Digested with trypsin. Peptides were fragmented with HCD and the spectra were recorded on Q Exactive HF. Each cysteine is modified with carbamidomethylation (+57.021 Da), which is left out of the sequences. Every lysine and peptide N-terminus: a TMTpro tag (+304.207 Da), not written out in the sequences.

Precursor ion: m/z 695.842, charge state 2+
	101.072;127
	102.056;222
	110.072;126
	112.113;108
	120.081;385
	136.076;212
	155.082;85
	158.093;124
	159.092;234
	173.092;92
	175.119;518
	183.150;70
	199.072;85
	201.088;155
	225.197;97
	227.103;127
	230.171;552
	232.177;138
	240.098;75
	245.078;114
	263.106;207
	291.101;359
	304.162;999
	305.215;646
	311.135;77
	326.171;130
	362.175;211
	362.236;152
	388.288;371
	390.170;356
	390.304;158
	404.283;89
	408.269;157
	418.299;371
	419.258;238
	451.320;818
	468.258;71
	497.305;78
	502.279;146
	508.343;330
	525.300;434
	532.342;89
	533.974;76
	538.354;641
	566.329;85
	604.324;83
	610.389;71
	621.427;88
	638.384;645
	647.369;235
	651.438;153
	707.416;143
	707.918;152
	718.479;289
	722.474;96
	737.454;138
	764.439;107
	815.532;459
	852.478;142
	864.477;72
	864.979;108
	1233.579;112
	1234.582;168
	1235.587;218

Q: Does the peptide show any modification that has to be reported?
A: None to report.

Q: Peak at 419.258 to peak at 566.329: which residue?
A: The observed gap, 147.071, agrees with the residue mass of phenylalanine (F), 147.068.

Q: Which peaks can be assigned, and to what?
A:
  175.119 y1 +R
  304.162 y2 +E
  419.258 b1 +N
  566.329 b2 +F
  158.093 y1-NH3
  102.056 immonium E
  120.081 immonium F
  136.076 immonium Y
  159.092 immonium W
  305.215 tag ion

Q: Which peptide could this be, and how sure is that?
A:
  NFYGWDER, 0.95
Likely interfering peptide: GYLVDEKNAEQAEALSK, charge 4, m/z 695.14; its peaks: y1 451.320, b2 525.300, y2 538.354, b3 638.384, y3 651.438, y4 722.474, b4 737.454, b5 852.478